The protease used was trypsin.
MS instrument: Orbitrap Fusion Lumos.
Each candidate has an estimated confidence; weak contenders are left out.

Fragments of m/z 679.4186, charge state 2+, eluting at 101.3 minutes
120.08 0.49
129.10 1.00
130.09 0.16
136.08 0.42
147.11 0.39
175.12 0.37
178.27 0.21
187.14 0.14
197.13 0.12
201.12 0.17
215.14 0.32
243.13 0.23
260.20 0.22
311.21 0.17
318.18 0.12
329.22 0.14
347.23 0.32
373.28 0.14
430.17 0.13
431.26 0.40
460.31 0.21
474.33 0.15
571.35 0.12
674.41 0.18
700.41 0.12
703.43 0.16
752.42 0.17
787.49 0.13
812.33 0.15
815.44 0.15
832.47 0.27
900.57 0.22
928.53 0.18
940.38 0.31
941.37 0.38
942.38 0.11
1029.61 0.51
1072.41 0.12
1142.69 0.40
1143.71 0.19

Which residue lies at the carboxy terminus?
Lysine (K)

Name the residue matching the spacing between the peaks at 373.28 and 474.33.
With a residue mass of 101.05, threonine (T) matches the gap of 101.05.

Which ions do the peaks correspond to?
y(1)-18 129.10, y(1)-17 130.09, y(1) 147.11, y(2) 260.20, b(3)-18 311.21, b(3) 329.22, y(3) 373.28, y(4) 474.33, b(5) 571.35, y(6) 674.41, y(7) 787.49, y(8) 900.57, y(9) 1029.61, y(10) 1142.69

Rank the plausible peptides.
SKLELLAETLLK
Posterior probability: 0.99
Next best: none

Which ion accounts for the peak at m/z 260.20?
m/z 260.20 is due to y(2), that is, the last 2 residues (LK), charge 1+.